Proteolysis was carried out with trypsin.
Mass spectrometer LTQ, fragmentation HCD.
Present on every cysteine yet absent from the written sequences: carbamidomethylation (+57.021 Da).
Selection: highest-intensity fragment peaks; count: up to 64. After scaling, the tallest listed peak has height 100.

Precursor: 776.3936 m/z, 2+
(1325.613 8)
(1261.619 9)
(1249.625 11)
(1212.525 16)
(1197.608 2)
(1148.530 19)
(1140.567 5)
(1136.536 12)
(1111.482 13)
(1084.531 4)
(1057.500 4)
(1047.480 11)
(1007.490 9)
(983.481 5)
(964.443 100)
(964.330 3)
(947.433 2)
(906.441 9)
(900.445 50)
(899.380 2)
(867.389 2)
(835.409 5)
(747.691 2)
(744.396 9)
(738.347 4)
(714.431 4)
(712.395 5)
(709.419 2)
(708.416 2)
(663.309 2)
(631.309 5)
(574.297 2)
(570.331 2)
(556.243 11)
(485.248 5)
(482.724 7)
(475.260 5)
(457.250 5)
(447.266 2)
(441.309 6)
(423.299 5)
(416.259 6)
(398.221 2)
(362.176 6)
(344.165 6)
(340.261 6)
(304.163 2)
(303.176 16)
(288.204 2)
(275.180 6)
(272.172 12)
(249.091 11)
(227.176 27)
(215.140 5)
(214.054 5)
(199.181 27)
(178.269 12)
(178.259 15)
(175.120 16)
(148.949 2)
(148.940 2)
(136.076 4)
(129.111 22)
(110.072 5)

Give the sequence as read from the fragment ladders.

The precursor at m/z 776.3936, charge 2+, has a neutral mass of 1550.773 Da.

y series, C-terminal residue first, counted from water plus a proton (19.018):
y1 175.120: +156.102 = R
y2 304.163: +129.043 = E
y ion 738.347: +434.184 = an open gap
y ion 867.389: +129.042 = E
y ion 964.443: +97.054 = P
y ion 1111.482: +147.039 = M(+15.99)
y ion 1212.525: +101.043 = T
y ion 1325.613: +113.088 = L/I
Gap from the last y ion to MH+: 226.17 = perhaps L/I + L/I

b series | from N-terminus | start H+ (1.007):
b2 227.176: +226.169 = perhaps L/I + L/I
b3 340.261: +113.085 = L/I
b4 441.309: +101.048 = T

Putting the steps together: [226.169]LTM[Oxidation]PE[434.184]ER. This is not a full sequence. L = Leu or Ile.

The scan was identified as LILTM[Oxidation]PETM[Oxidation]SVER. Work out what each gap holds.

Gap 226.169 -> LI (226.168)
Gap 434.184 -> TM[Oxidation]SV (434.184)
The peptide's calculated mass is 1550.768 Da.

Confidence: very strong
Interpreted peaks: 175.120: y1 | 304.163: y2 | 738.347: y6 | 867.389: y7 | 964.443: y8 | 482.724: y8^2+ | 1111.482: y9 | 556.243: y9^2+ | 1212.525: y10 | 1325.613: y11 | 663.309: y11^2+ | 227.176: b2 | 340.261: b3 | 441.309: b4 | 900.445: y8-CH4SO | 1047.480: y9-CH4SO | 1148.530: y10-CH4SO | 1261.619: y11-CH4SO | 631.309: y11-CH4SO^2+ | 423.299: b4-H2O | 570.331: b5-H2O | 199.181: a2 | 744.396: prec-CH4SO^2+ | 215.140: int(LT) | 249.091: int(TM[Oxidation]) | 344.165: int(LTM[Oxidation]-H2O) | 362.176: int(LTM[Oxidation]) | 475.260: int(ILTM[Oxidation])